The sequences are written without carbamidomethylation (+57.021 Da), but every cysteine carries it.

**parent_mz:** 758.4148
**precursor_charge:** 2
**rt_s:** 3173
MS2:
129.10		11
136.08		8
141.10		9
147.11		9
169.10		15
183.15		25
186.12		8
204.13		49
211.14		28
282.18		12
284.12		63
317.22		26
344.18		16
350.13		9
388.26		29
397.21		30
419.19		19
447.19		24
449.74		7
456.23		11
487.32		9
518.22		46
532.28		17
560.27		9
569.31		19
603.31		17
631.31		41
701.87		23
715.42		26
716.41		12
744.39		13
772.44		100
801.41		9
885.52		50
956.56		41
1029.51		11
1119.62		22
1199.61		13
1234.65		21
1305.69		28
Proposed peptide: LPADYAIGPMVAIGK
ID confidence: 0.99
Next best: none
Modifications: none
Elemental formula: C70H114N16O19S
Theoretical neutral mass: 1514.8167 Da
Error: -1.1 ppm
Share of listed intensity explained: 93%
Protein match: Protein DrgA (drgA, Q55233)
Observed mass: 1514.815 Da
Stretches of unproven order: P9-M10
What each peak is:
129.10: y1-H2O
136.08: immonium Y
141.10: int PA-CO
147.11: y1
169.10: int PA
183.15: a2
186.12: y2-H2O
204.13: y2
211.14: b2
282.18: b3
284.12: int PAD
317.22: y3
350.13: int ADY
388.26: y4
397.21: b4
447.19: int PADY
487.32: y5
518.22: int PADYA
532.28: a5
560.27: b5
569.31: int PMVAIG
603.31: a6
631.31: b6
701.87: y14^2
715.42: y7
744.39: b7
772.44: y8
801.41: b8
885.52: y9
956.56: y10
1029.51: b10
1119.62: y11
1199.61: b12
1234.65: y12
1305.69: y13

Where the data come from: Sample species: Synechocystis sp. PCC 6803 substr. GT-I. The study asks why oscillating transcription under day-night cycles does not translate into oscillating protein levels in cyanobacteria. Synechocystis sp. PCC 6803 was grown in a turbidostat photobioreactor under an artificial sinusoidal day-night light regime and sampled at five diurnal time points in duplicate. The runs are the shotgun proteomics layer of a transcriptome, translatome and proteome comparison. Experimental condition: strain: PCC 6803 substrain GT-I; material: cells; medium: BG-11; setting: turbidostat photobioreactor, artificial day-night light regime, 7% CO2. Digestion protease: trypsin. Instrument used: Q Exactive HF. Fragmentation used: HCD.